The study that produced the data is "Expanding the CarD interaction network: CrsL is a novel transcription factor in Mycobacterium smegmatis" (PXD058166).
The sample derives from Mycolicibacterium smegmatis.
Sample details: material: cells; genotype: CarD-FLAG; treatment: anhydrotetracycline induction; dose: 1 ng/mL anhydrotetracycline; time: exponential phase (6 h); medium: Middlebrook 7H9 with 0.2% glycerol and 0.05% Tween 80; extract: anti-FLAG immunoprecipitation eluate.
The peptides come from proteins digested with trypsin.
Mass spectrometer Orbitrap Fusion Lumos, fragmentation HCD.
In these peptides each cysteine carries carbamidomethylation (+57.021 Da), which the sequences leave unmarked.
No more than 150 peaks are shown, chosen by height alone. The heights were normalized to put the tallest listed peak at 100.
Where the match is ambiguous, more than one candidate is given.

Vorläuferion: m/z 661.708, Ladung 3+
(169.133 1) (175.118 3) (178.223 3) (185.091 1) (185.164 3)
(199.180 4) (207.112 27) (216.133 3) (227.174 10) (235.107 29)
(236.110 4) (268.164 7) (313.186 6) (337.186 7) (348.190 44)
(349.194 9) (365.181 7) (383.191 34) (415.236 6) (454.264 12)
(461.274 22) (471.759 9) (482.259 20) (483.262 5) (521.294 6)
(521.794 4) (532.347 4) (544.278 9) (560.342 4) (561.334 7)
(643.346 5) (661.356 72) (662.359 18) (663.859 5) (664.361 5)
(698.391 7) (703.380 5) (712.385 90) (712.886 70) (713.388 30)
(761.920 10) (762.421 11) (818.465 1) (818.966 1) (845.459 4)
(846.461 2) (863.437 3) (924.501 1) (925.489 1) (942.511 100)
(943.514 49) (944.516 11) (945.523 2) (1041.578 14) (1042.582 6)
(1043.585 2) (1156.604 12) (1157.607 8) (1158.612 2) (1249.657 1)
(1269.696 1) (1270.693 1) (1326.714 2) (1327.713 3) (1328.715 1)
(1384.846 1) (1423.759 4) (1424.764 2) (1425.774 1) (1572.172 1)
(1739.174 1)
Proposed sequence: SFILVPGIDVPFHSSVLR (0.99)
PTMs: none | Chemical formula: C94H147N23O24 | Theoretical neutral mass: 1982.0989 Da | Backbone bonds with an ion: 13 of 17 | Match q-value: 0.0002 | Source protein: Fatty acid synthase (MSMEI_4637, I7GCU8) | Residues: 1570-1587 | Species: Mycolicibacterium smegmatis | Order not shown by the fragments: S1-F2, S14-L17
Matched peaks:
mz,ion
175.118,y1
561.334,y5
698.391,y6
845.459,y7
942.511,y8
471.759,y8²⁺
521.294,y9²⁺
1156.604,y10
1269.696,y11
1326.714,y12
663.859,y12²⁺
1423.759,y13
712.385,y13²⁺
761.920,y14²⁺
818.465,y15²⁺
235.107,b2
348.190,b3
461.274,b4
560.342,b5
925.489,y8-NH3
703.380,y13-H2O²⁺
207.112,a2
532.347,a5
199.180,internal IL-CO
227.174,internal IL
268.164,internal PGI
383.191,internal PGID
482.259,internal PGIDV
236.110,b2 13C
349.194,b3 13C
483.262,internal PGIDV 13C
521.794,y9²⁺ 13C
664.361,y12²⁺ 13C
712.886,y13²⁺ 13C
713.388,y13²⁺ 13C2
762.421,y14²⁺ 13C
818.966,y15²⁺ 13C
846.461,y7 13C
943.514,y8 13C
944.516,y8 13C2
945.523,y8 13C3
1157.607,y10 13C
1158.612,y10 13C2
1270.693,y11 13C
1327.713,y12 13C
1328.715,y12 13C2
1424.764,y13 13C
1425.774,y13 13C2